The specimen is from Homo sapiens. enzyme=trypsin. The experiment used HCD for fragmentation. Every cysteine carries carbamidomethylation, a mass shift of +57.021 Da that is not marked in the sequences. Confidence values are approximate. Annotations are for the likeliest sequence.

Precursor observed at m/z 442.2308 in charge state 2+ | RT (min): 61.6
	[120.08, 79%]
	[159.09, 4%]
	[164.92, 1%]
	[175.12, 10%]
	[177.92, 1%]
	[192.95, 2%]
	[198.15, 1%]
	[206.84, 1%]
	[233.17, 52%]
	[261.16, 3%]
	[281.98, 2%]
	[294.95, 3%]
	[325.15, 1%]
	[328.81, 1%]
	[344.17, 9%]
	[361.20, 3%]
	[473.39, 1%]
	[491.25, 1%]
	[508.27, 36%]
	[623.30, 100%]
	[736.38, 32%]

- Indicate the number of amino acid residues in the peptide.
  The peptide has 6 residues.

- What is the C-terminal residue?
  R, arginine.

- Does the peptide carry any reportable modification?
  The answer is no.

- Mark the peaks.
  y1 +R 175.12
y2 +W 361.20
y3 +F 508.27
y4 +D 623.30
y5 +L 736.38
b2 +FL 261.16
y2-NH3 344.17
a2 233.17
immonium F 120.08
immonium W 159.09

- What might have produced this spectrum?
  FLDFWR
Match confidence: firm, 99%

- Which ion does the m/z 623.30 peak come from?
  Assignment for m/z 623.30: y4, i.e. the last 4 residues (DFWR), charge 1+.

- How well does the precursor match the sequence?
  theoretical_mz=442.2267; error=+9.3 ppm.